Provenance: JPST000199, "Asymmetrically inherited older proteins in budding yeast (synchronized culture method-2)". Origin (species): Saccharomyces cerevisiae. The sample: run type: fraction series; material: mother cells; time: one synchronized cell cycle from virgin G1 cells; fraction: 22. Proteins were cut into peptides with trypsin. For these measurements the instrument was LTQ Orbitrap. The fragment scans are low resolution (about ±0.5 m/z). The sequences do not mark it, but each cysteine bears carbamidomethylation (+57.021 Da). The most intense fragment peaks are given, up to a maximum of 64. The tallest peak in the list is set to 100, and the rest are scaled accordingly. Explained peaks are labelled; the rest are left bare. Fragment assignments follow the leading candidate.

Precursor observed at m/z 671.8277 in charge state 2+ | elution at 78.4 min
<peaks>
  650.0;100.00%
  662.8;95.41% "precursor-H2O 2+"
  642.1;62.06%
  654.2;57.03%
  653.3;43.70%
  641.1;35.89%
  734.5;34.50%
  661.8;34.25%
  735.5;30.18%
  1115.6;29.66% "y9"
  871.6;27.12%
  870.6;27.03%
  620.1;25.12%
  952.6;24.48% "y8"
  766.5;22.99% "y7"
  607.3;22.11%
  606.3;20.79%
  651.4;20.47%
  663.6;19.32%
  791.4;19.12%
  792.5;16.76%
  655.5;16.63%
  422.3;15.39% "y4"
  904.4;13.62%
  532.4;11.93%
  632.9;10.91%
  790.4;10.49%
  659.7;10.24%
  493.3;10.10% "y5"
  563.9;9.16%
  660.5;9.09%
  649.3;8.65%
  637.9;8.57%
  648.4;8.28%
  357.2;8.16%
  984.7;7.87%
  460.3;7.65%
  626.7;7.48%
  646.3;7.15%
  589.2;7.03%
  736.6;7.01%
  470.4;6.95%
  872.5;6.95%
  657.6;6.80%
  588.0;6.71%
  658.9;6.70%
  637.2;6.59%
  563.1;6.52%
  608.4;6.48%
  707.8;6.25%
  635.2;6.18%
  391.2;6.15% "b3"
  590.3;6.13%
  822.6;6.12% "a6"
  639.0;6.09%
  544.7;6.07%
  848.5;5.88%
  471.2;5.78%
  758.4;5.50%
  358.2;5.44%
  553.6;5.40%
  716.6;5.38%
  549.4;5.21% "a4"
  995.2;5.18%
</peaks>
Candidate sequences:
- LNYWCLASTSK: 0.99
Molecular formula: C60H91N15O18S; Calculated mass: 1341.6387 Da; Error: +1.6 ppm; Explained intensity: 20%; Bond coverage: 5 of 10; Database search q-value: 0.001; From protein: AP-3 complex subunit mu (APM3, P38153); Stretches of unproven order: L1-N2, C5-L6, S8-K11